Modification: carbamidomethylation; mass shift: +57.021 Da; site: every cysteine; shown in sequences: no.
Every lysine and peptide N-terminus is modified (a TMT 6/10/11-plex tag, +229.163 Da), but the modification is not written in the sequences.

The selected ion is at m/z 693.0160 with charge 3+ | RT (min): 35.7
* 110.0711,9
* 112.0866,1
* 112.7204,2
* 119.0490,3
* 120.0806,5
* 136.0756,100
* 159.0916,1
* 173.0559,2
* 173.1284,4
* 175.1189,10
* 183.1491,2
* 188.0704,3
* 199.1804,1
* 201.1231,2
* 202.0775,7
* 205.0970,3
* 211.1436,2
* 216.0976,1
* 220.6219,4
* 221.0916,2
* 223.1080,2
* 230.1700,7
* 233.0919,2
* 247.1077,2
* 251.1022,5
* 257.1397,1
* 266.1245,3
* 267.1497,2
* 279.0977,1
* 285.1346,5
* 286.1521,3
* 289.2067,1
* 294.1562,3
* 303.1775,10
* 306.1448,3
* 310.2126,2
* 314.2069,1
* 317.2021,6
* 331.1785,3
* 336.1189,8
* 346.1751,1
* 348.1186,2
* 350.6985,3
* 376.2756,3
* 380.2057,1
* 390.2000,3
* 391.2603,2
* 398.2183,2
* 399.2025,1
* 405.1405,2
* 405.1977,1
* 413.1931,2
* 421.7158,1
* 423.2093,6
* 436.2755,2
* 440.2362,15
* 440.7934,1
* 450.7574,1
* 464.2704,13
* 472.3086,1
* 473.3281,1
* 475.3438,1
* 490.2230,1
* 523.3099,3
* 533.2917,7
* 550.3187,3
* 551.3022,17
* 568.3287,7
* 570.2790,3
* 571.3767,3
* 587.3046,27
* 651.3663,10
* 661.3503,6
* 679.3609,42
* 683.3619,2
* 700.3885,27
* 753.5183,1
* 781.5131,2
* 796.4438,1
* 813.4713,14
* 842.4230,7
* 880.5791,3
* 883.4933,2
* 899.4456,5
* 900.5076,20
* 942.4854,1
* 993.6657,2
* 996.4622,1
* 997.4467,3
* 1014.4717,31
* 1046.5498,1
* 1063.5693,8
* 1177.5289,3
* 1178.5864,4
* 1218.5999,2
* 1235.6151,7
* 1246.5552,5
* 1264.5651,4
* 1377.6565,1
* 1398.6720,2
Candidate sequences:
1. SFSQYGDYSLLFHQR, 99%
Modifications: only the fixed ones
Mass error: -0.3 ppm
Explained intensity: 86%
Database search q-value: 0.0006
Neutral mass: 2076.026 Da
Order taken from the database: none
Annotated peaks: H immonium (110.0711), R-NH3 immonium (112.0866), F immonium (120.0806), Y immonium (136.0756), GD internal (173.0559), SL-CO internal (173.1284), y1 (175.1189), SL internal (201.1231), SQ internal (216.0976), y3++ (220.6219), YG internal (221.0916), YS-CO internal (223.1080), tag ion (230.1700), YS-H2O internal (233.0919), YS internal (251.1022), FH-CO internal (257.1397), HQ internal (266.1245), DY internal (279.0977), FH internal (285.1346), y2-NH3 (286.1521), a1 (289.2067), y4++ (294.1562), y2 (303.1775), SLL internal (314.2069), b1 (317.2021), YGD internal (336.1189), y5++ (350.6985), LFH internal (398.2183), FHQ internal (413.1931), y3-NH3 (423.2093), a2 (436.2755), y3 (440.2362), y7++ (450.7574), b2 (464.2704), a3 (523.3099), b3-H2O (533.2917), b3 (551.3022), y4-NH3 (570.2790), y4 (587.3046), a4 (651.3663), b4-H2O (661.3503), b4 (679.3609), y5-NH3 (683.3619), y5 (700.3885), y6-NH3 (796.4438), y6 (813.4713), b5 (842.4230), b6 (899.4456), y7 (900.5076), b7-H2O (996.4622), b7-NH3 (997.4467), b7 (1014.4717), y8-NH3 (1046.5498), y8 (1063.5693), b8 (1177.5289), y9 (1178.5864), y10-NH3 (1218.5999), y10 (1235.6151), b9-H2O (1246.5552), b9 (1264.5651), b10 (1377.6565), y11 (1398.6720)

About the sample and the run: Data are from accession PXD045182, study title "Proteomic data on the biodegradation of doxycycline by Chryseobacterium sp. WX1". Species sampled: Chryseobacterium sp. P567. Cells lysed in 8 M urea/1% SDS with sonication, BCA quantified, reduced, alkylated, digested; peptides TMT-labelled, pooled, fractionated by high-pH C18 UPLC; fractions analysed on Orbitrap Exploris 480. Conditions of this sample: strain: WX1; material: cells; time: 24 h; medium: doxycycline degradation medium. The proteins were cleaved with trypsin. How were the spectra acquired? On Orbitrap Exploris 480, using HCD.